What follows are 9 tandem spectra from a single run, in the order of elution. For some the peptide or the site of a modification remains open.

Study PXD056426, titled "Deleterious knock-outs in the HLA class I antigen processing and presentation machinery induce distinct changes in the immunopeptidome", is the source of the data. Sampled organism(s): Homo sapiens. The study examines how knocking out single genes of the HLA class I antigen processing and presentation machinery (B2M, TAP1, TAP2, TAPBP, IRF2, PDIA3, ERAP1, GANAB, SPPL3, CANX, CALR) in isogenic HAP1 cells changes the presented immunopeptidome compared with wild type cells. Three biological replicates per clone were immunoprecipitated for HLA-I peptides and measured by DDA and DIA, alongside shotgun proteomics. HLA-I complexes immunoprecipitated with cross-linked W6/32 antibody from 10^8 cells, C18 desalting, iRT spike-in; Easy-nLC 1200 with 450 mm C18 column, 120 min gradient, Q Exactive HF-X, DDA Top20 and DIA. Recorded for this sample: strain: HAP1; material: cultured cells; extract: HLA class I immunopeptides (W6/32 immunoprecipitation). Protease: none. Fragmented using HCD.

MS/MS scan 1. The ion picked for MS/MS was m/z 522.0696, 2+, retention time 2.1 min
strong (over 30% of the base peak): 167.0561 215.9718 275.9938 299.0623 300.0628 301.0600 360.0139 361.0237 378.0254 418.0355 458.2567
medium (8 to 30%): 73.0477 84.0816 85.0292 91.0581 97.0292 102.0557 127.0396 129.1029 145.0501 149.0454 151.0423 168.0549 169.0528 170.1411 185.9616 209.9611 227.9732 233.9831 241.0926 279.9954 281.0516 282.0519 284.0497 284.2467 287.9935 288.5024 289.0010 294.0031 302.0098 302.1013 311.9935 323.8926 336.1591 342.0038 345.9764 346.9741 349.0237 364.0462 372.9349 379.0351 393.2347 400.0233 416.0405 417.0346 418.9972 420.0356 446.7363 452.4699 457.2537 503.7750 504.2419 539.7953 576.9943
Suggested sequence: not identified

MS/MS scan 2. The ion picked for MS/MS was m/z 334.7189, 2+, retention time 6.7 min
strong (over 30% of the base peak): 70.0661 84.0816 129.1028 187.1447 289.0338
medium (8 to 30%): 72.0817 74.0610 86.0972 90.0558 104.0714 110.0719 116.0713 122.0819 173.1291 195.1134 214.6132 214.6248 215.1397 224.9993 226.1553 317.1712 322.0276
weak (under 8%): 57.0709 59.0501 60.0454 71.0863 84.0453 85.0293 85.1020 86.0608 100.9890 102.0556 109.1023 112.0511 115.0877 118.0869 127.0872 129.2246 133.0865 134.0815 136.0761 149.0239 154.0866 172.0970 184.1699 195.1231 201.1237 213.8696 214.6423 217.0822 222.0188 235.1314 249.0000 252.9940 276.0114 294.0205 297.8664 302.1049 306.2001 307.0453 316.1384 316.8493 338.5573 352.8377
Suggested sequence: no peptide assigned

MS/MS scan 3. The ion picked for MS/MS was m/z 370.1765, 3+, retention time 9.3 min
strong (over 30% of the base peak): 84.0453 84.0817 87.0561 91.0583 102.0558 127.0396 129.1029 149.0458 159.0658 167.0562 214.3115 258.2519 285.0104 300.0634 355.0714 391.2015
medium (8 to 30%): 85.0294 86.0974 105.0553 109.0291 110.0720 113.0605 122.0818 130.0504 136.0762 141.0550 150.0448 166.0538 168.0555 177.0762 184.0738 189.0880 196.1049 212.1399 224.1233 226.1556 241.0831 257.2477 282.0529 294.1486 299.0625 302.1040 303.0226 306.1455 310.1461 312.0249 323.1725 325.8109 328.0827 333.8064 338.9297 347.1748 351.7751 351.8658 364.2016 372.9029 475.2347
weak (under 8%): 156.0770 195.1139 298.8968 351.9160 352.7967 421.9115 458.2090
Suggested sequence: not identified

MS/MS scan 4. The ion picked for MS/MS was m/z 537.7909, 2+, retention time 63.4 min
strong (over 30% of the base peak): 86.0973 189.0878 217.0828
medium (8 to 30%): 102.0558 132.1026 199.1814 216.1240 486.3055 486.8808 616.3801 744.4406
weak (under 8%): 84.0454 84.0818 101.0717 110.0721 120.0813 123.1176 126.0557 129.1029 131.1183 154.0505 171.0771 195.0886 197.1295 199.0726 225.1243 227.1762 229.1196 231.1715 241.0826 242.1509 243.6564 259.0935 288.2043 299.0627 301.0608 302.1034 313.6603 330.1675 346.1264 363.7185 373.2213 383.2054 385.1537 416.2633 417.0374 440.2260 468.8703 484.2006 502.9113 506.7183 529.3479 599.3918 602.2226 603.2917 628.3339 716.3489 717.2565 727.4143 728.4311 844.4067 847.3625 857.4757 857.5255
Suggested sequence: SEEKLEQVL
Probability: 55%
Other contenders: another sequence or form, 45%
Marked peaks:
m/z 84.05: imm(E-H2O)
m/z 84.08: imm(K-NH3)
m/z 86.10: imm(L/I)
m/z 101.07: imm(Q)
m/z 102.06: imm(E)
m/z 132.10: y1
m/z 189.09: a2
m/z 199.07: b2-H2O
m/z 217.08: b2
m/z 231.17: y2
m/z 241.08: internal EE-H2O
m/z 259.09: internal EE
m/z 346.13: b3
m/z 716.35: b6
m/z 844.41: b7
Likely interfering peptide: SEEELPTRL, 2+, precursor 537.28. Ions: y2 288.20, y4 486.31, y5 599.39, y6 728.43, y7 857.48

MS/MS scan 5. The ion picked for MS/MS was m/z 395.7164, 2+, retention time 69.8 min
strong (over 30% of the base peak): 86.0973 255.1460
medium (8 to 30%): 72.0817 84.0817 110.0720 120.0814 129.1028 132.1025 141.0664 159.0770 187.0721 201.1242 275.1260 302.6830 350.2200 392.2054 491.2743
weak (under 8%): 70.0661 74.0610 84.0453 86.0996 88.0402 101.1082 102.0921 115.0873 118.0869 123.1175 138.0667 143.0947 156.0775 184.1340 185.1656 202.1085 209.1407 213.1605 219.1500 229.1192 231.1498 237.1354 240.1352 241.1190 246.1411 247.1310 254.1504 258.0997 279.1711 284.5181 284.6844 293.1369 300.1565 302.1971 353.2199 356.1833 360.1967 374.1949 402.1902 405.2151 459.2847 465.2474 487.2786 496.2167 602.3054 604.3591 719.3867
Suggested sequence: unassigned

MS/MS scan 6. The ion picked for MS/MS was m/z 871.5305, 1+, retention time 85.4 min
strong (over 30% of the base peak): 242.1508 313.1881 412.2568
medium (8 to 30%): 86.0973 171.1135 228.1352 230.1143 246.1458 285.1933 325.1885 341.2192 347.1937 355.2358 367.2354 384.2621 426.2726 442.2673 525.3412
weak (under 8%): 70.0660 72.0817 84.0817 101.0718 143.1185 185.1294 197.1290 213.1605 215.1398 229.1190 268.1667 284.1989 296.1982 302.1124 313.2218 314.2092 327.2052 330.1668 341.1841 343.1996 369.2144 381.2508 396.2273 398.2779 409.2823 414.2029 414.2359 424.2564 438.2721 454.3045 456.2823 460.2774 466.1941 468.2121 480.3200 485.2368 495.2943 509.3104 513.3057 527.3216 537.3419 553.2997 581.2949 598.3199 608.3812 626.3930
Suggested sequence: AVAAVLTQV
Probability: 80%
Other contenders: LQAVITNL, 10%
Marked peaks (top candidate):
m/z 72.08: imm(V)
m/z 86.10: imm(L/I)
m/z 101.07: imm(Q)
m/z 143.12: a2
m/z 171.11: b2
m/z 197.13: internal LT-H2O
m/z 213.16: internal VL
m/z 215.14: internal LT
m/z 228.14: y2-H2O
m/z 230.11: internal TQ
m/z 242.15: b3
m/z 246.15: y2
m/z 284.20: internal AVL
m/z 285.19: a4
m/z 296.20: internal VLT-H2O
m/z 313.19: b4
m/z 314.21: internal VLT
m/z 325.19: internal LTQ-H2O
m/z 341.22: internal VAAV
m/z 343.20: internal LTQ
m/z 347.19: y3
m/z 355.24: internal AAVL
m/z 384.26: a5
m/z 412.26: b5
m/z 442.27: y4-H2O
m/z 460.28: y4
m/z 525.34: b6
m/z 608.38: b7-H2O
m/z 626.39: b7

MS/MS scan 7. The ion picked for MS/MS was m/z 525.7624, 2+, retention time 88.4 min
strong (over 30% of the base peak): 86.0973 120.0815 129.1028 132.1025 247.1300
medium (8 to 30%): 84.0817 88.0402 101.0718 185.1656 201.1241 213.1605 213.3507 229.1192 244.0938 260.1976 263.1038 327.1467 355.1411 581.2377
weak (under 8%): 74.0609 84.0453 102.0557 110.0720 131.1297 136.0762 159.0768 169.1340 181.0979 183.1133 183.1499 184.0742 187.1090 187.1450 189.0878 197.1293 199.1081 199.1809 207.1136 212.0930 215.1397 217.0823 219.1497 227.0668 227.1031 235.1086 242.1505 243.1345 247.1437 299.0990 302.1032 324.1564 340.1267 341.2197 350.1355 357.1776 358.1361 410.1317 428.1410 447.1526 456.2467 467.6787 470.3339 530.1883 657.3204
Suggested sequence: VLQDNSFDL
Probability: 90%
Monoisotopic mass: 1049.5029 Da
Marked peaks:
m/z 84.05: imm(Q-NH3)
m/z 86.10: imm(L/I)
m/z 88.04: imm(D)
m/z 101.07: imm(Q)
m/z 120.08: imm(F)
m/z 132.10: y1
m/z 185.17: a2
m/z 207.11: internal SF-CO
m/z 213.16: b2
m/z 229.12: y2-H2O
m/z 235.11: internal SF
m/z 242.15: internal LQ
m/z 244.09: internal QD
m/z 247.13: y2
m/z 263.10: internal FD
m/z 341.22: b3
m/z 350.14: internal SFD
m/z 357.18: internal LQD
m/z 358.14: internal QDN
m/z 456.25: b4
m/z 657.32: b6

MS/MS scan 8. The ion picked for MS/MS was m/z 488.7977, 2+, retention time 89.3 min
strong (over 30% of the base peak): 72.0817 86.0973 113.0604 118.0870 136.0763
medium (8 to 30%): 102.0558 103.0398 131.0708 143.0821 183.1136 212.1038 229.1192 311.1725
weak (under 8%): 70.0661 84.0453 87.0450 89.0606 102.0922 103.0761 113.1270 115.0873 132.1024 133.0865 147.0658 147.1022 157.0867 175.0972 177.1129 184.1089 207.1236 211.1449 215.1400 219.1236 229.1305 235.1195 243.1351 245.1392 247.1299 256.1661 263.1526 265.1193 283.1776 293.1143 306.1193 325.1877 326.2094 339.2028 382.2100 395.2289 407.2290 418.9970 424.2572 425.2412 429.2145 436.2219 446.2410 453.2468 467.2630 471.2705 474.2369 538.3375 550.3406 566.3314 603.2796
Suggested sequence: no reliable match

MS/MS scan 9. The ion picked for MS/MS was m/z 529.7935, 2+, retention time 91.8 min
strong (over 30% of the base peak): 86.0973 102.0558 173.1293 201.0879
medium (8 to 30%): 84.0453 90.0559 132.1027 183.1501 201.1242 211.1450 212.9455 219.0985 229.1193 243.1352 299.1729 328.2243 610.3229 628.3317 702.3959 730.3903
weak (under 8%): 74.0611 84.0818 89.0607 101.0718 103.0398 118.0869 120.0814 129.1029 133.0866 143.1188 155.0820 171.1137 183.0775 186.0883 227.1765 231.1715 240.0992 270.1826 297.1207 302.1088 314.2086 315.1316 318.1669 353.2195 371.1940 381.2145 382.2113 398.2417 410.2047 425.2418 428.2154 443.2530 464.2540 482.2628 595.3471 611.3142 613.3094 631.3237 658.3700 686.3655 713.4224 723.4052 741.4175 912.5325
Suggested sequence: unassigned